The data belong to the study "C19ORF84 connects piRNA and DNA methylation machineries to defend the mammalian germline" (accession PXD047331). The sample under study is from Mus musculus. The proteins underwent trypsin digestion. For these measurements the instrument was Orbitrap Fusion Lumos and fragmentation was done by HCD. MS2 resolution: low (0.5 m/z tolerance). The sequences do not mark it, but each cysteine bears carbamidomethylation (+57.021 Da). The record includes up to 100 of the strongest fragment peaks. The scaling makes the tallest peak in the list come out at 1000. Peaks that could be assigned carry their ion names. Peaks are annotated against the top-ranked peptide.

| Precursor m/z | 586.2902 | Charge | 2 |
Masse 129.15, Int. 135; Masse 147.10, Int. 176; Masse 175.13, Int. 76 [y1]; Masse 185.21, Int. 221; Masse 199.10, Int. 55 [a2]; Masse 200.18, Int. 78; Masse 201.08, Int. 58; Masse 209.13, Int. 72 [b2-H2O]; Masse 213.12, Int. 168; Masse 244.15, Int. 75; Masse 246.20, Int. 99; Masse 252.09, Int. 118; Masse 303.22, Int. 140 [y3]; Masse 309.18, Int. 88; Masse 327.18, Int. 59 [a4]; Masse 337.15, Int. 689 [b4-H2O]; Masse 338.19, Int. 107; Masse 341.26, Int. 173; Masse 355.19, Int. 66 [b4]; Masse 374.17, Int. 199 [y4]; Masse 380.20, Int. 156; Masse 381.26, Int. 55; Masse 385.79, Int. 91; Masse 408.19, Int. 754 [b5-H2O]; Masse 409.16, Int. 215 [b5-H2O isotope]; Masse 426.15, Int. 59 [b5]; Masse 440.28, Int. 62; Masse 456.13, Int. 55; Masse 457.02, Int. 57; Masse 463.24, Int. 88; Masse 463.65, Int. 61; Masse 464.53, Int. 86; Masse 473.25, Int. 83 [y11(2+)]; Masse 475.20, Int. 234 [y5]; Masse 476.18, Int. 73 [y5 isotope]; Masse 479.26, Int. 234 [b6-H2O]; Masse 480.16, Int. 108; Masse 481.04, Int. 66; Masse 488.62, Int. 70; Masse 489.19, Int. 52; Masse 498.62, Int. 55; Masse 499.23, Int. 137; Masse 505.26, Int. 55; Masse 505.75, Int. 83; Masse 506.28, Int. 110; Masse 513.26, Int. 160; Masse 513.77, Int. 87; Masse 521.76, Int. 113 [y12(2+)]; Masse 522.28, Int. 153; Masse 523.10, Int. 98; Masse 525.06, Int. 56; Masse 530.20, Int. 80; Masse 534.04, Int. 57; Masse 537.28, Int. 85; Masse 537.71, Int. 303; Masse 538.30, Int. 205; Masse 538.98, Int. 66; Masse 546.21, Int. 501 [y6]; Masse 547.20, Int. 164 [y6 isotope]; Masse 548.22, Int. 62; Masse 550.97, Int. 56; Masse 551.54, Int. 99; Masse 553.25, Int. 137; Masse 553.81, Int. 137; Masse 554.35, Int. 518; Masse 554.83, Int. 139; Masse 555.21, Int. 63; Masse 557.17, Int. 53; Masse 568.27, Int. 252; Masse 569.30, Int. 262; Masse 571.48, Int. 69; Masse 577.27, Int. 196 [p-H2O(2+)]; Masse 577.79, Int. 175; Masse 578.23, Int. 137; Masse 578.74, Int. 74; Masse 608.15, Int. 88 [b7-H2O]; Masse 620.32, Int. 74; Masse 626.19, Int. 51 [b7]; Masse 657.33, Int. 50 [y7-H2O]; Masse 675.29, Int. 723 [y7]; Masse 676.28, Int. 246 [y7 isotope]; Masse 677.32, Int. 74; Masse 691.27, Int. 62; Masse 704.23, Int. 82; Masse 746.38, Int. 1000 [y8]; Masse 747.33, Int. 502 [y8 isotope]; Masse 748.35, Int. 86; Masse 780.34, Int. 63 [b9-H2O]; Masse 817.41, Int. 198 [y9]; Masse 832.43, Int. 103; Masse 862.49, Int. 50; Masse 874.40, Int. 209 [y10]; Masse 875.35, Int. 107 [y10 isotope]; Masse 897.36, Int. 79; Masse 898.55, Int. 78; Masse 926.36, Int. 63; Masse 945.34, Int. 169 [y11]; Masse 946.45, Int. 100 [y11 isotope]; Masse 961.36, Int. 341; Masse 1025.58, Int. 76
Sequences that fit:
1. EPAGAAEATAAGR (99%)
Calculated mass: 1170.5629 Da
Precursor mass error: +2.5 ppm
Neutral mass: 1170.566 Da